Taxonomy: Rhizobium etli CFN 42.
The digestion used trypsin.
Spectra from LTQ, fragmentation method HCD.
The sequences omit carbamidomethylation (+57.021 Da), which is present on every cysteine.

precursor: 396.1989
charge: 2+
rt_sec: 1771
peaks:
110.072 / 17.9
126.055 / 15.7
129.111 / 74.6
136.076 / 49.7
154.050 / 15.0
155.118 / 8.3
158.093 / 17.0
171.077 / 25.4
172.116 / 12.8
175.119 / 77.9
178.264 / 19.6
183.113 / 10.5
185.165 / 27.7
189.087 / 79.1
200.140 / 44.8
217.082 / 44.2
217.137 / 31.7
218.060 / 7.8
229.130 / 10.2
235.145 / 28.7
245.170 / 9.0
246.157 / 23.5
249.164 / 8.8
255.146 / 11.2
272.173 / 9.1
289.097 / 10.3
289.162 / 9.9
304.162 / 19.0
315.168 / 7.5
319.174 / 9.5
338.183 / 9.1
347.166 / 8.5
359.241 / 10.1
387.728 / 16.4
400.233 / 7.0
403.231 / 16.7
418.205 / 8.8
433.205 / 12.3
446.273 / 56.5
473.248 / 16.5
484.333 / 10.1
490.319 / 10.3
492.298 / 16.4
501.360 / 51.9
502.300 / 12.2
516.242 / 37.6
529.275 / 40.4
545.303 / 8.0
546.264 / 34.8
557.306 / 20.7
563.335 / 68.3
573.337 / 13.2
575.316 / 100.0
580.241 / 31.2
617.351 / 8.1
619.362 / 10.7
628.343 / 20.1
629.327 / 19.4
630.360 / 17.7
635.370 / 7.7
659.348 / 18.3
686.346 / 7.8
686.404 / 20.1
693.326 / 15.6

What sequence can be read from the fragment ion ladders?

The precursor has m/z 396.1989 and charge 2+, which gives a neutral mass of 790.383 Da.

y-ion ladder, read starting at the C-terminus, from H2O plus a proton (19.018):
y1 175.119: +156.101 = R
y2 246.157: +71.038 = A
y3 359.241: +113.084 = L/I
y4 446.273: +87.032 = S
y5 575.316: +129.043 = E
From the end of the y ladder to the whole peptide (MH+): 216.07 = a gap that fits D + T, or E + S (order open)

Sequence with mass gaps: (216.07 Da)ESLAR. Each L may be isoleucine.

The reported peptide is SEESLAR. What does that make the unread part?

SE weighs 216.075, for the gap of 216.07.
The peptide's calculated mass is 790.382 Da.

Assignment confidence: 99%
Identified fragments:
mz,ion
175.119,y1
246.157,y2
359.241,y3
446.273,y4
575.316,y5
217.082,b2
158.093,y1-NH3
229.130,y2-NH3
557.306,y5-H2O
686.346,y6-H2O
189.087,a2